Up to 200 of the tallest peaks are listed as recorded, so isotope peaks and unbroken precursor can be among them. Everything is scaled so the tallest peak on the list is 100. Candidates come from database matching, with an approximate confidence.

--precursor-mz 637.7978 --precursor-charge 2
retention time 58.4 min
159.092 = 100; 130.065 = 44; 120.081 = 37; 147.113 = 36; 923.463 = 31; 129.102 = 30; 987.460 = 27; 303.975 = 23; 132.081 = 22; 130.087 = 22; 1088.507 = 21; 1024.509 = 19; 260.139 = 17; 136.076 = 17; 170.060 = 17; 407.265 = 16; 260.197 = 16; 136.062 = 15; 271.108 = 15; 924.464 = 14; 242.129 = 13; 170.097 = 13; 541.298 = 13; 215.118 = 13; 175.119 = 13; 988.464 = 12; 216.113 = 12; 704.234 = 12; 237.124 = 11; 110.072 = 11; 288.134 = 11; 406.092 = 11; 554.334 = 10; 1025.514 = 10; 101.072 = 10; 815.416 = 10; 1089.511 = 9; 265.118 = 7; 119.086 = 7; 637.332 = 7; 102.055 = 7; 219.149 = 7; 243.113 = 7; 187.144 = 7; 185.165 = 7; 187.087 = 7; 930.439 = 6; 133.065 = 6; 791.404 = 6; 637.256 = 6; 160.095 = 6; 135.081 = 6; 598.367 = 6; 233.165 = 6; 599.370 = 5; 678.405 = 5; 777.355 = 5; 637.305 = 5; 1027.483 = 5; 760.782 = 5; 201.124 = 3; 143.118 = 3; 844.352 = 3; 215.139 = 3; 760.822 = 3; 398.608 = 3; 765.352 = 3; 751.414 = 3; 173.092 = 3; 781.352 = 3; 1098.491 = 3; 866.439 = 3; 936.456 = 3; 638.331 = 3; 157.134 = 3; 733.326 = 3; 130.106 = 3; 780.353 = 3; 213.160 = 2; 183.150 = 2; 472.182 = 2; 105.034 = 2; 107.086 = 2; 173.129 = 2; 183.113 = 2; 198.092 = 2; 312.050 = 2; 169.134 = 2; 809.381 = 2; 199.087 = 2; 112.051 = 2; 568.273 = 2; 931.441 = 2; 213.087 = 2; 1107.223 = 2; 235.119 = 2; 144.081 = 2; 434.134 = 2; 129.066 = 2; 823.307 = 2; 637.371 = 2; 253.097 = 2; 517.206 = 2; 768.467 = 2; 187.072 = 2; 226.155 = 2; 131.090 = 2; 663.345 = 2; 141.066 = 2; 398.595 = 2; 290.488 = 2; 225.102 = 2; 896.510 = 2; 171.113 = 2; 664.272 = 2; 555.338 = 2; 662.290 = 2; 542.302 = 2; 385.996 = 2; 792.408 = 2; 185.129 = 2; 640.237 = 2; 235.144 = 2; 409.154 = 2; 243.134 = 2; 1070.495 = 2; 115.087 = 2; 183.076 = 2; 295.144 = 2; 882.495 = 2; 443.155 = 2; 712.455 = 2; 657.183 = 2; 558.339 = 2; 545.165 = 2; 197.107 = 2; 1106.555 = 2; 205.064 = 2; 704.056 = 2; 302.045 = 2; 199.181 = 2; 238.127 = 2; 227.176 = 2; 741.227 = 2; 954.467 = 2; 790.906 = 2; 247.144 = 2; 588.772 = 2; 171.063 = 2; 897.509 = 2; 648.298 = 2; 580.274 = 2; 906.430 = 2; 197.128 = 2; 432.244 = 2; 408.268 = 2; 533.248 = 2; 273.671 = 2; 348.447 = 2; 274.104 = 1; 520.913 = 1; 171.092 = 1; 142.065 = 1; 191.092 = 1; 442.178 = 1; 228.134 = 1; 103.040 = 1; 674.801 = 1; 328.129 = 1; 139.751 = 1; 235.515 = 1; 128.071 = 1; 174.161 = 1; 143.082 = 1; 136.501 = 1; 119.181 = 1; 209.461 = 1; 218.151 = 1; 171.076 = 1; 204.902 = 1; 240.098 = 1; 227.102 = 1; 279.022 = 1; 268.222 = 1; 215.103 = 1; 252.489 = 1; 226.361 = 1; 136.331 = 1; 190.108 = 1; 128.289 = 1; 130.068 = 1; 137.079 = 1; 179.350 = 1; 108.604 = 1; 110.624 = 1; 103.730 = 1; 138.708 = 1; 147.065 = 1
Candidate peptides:
* WTGDNM[Oxidation]FFIK, probability 0.99
Mods: oxidation on M6; Molecular formula: C60H83N13O16S; Precursor error: +0.7 ppm; Share of listed intensity explained: 44%; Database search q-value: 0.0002; Protein: Oxidation resistance protein 1 (Oxr1, Q4KMM3); Residues: 801-810; Organism: Mus musculus
Interpreted peaks: Imm-F 120.081, y1-18 129.102, y1-17 130.087, y1-17 13C 131.090, y1 147.113, Imm-W 159.092, Imm-W 13C 160.095, a2 260.139, y2 260.197, int(TGD) 274.104, b2 288.134, y3 407.265, y3 13C 408.268, int(NM[Oxidation]F) 409.154, int(GDNM[Oxidation]) 434.134, int(M[Oxidation]FF) 442.178, y4 554.334, y4 13C 555.338, y5-64 637.371, b6-17 704.234, y6-64 751.414, y6 815.416, y7-64 866.439, y8-64 923.463, y8-64 13C 924.464, y7 930.439, y7 13C 931.441, y8 987.460, y8 13C 988.464, y9-64 1024.509, y9-64 13C 1025.514, y9-18 1070.495, y9 1088.507, y9 13C 1089.511

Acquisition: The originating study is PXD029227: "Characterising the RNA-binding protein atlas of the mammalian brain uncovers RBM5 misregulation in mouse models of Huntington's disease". Organism: Mus musculus. The sample: material: brain hemisphere dissociated cells; genotype: wild type (R6/2 littermate); treatment: not cross-linked; extract: oligo(dT) pull-down of RNA-bound peptides; method: Q Exactive HF, C18 nanoLC, DDA. The peptides come from proteins digested with trypsin. Which fragmentation method? HCD.